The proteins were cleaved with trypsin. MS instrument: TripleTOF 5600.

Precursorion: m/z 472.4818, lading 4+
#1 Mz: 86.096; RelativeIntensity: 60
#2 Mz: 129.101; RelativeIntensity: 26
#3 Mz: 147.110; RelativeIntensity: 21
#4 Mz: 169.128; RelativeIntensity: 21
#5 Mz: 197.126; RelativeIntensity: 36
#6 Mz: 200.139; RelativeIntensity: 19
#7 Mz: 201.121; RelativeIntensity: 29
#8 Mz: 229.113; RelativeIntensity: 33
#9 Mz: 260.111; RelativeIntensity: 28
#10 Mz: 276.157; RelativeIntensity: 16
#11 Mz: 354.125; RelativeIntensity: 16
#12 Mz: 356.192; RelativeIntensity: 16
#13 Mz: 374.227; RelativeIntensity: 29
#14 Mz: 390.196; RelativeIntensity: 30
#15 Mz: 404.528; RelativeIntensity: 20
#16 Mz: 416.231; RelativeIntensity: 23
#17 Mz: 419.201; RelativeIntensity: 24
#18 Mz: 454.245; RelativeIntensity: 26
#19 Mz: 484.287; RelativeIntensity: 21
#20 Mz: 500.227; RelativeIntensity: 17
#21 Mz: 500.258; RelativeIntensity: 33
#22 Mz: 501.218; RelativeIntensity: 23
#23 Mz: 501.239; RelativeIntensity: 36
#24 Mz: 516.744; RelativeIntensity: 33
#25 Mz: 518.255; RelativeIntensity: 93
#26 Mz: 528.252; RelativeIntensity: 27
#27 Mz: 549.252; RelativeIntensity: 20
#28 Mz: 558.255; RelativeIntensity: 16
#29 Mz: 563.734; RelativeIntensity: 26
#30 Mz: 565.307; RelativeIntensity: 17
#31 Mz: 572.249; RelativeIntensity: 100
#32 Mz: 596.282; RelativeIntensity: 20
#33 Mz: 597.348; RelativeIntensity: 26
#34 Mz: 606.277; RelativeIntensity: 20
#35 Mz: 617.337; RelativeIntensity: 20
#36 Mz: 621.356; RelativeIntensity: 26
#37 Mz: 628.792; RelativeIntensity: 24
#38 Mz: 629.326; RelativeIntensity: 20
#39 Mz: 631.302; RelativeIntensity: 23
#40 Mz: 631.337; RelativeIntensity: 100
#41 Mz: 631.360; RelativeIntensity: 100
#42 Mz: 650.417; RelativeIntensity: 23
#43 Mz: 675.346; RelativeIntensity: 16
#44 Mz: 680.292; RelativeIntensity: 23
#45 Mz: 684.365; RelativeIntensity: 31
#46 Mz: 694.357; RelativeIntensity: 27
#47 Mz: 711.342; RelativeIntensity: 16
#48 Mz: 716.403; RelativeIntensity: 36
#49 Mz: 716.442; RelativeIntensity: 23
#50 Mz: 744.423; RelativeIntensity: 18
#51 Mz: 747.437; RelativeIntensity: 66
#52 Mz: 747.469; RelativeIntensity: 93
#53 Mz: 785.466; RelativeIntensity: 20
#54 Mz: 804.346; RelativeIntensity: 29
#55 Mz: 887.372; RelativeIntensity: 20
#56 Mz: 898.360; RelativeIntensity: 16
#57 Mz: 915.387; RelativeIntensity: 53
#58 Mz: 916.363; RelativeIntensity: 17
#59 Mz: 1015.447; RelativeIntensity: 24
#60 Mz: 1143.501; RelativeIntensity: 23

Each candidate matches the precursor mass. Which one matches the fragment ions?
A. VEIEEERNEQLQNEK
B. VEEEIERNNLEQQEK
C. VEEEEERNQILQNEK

Answer: C
Matched ions (b and y): 6 for A, 2 for B and 10 for C.

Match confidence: high, 99%
Fragment annotation: b9^2 (572.249) | y5 (631.337) | y4 (518.255) | immonium L/I (86.096) | y4-NH3 (501.239) | y3 (390.196) | a2 (201.121) | int ERNQ (528.252) | y1-H2O (129.101) | b9-NH3^2 (563.734) | b10^2 (628.792) | b8 (1015.447) | b9 (1143.501) | y1 (147.110) | y6 (744.423) | y2 (276.157) | int NQI (356.192)